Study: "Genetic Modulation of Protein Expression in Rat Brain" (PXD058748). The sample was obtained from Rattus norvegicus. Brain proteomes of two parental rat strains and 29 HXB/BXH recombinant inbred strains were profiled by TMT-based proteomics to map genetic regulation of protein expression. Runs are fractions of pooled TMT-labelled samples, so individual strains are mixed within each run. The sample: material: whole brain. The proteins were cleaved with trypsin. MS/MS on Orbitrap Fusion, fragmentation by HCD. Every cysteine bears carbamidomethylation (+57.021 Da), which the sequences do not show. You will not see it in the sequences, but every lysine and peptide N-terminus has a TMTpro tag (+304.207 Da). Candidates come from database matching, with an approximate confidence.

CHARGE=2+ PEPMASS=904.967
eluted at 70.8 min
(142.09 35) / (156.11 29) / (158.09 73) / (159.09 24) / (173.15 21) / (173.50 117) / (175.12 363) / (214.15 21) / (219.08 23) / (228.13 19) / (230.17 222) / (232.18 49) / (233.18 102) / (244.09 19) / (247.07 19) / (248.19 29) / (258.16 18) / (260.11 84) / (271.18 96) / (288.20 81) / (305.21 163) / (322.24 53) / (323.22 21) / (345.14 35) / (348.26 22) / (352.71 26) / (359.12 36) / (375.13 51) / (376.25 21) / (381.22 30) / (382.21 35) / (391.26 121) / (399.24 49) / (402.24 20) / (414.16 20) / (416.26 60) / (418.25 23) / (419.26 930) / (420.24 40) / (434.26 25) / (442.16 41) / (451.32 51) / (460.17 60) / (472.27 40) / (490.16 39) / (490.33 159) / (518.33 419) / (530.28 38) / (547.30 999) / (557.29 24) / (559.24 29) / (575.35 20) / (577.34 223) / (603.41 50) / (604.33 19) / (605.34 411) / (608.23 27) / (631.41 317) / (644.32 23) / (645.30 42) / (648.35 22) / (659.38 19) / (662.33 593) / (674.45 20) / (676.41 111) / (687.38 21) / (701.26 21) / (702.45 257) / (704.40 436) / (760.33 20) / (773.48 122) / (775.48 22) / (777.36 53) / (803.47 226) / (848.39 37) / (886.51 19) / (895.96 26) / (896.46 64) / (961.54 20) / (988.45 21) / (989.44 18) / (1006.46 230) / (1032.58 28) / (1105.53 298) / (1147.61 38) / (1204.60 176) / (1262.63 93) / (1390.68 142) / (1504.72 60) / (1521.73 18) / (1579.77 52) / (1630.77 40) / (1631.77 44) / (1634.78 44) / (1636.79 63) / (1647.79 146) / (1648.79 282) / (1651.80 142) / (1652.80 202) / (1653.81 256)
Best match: NWVVTGADDMQIR (99%)
Mods: only the fixed ones | Chemical formula: C72[13C]7H126N20[15N]2O24S | Theoretical neutral mass: 1807.9212 Da | Share of listed intensity explained: 63% | Bonds covered: 11 of 12 | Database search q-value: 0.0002 | From protein: Coatomer subunit beta' (Copb2, O35142) | Position in protein: 70-82 | Species: Rattus norvegicus | Residues whose order the peaks leave open: T5-G6
Peak identities: y1-NH3 158.09 | imm W 159.09 | y1 175.12 | int(DM-CO) 219.08 | int(GAD) 244.09 | int(DM) 247.07 | int(MQ) 260.11 | y2-NH3 271.18 | y2 288.20 | tag ion 305.21 | int(TGAD) 345.14 | int(GADD) 359.12 | int(DMQ) 375.13 | a1 391.26 | y3-NH3 399.24 | y3 416.26 | b1 419.26 | int(DDMQ) 490.16 | y4-NH3 530.28 | y4 547.30 | a2 577.34 | b2 605.34 | y5-H2O 644.32 | y5-NH3 645.30 | y5 662.33 | a3 676.41 | b3-NH3 687.38 | b3 704.40 | y6-NH3 760.33 | a4 775.48 | y6 777.36 | b4 803.47 | y7 848.39 | b5-H2O 886.51 | precursor-H2O++ 895.96 | precursor-NH3++ 896.46 | b6 961.54 | y9-H2O 988.45 | y9-NH3 989.44 | y9 1006.46 | b7 1032.58 | y10 1105.53 | b8 1147.61 | y11 1204.60 | b9 1262.63 | y12 1390.68 | b11-NH3 1504.72 | b11 1521.73